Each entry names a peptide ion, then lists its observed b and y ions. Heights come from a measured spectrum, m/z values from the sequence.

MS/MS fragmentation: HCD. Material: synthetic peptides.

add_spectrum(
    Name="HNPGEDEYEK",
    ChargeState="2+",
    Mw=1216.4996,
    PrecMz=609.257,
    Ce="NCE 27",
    mz_values=np.array([147.113,252.109,276.155,439.219,483.706,540.728,568.261,650.253,683.288,779.295,869.352,942.359,966.405,1071.401,1080.448]),
    intensity_values=np.array([6,90,3,3,3,8,5,4,3,5,3,3,100,6,20]),
    label=["y1","b2","y2","y3","y8++","y9++","y4","b6","y5","b7","y7","b8","y8","b9","y9"]
)

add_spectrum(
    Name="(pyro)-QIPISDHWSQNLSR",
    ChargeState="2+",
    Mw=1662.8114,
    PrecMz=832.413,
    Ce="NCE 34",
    mz_values=np.array([175.119,262.151,322.176,375.235,435.260,489.278,514.257,571.771,615.286,617.337,704.369,720.355,774.378,890.448,1027.507,1142.534,1229.566,1342.650]),
    intensity_values=np.array([27,11,28,7,8,16,30,7,23,10,72,59,13,100,49,23,47,10]),
    label=["y1","y2","b3","y3","b4","y4","y8++","y9++","y10++","y5","y6","y12++","b7","y7","y8","y9","y10","y11"]
)

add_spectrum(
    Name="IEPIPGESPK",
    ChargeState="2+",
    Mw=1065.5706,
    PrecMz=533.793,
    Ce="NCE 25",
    mz_values=np.array([243.134,307.661,331.198,340.187,412.729,453.271,477.251,614.314,727.398,824.451,953.494]),
    intensity_values=np.array([54,8,1,4,100,3,2,82,2,100,1]),
    label=["b2","y6++","y3","b3","y8++","b4","y9++","y6","y7","y8","y9"]
)

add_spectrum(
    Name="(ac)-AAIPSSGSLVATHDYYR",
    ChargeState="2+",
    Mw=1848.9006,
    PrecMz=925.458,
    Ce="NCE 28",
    mz_values=np.array([175.119,185.092,298.176,338.182,395.229,501.246,612.804,616.273,641.315,684.831,728.347,753.331,776.873,833.415,854.379,868.934,1024.485,1137.569,1224.601,1281.622,1368.654,1455.686,1552.739]),
    intensity_values=np.array([2,14,19,2,1,7,1,4,1,4,2,5,100,6,7,3,10,3,2,6,2,3,43]),
    label=["y1","b2","b3","y2","b4","y3","y10++","y4","y11++","y12++","y13++","y5","y14++","y15++","y6","y16++","y8","y9","y10","y11","y12","y13","y14"]
)

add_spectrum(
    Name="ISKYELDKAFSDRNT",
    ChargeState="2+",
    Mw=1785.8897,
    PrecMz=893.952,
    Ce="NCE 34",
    mz_values=np.array([201.123,329.218,390.210,469.738,492.282,505.237,583.794,592.269,621.324,648.315,729.847,734.408,739.337,777.402,793.894,810.374,834.423,837.410,849.435,938.469,977.530,1048.567,1053.496,1166.580,1195.636,1295.623,1397.695,1458.686,1586.781,1673.813]),
    intensity_values=np.array([9,16,56,2,37,7,3,27,25,7,25,10,45,8,28,71,5,42,11,100,4,7,69,61,4,65,4,52,4,3]),
    label=["b2","b3","y3","y8++","b4","y4","y10++","y5","b5","y11++","y12++","b6","y6","b13++","y13++","y7","b14++","y14++","b7","y8","b8","b9","y9","y10","b10","y11","b12","y12","y13","y14"]
)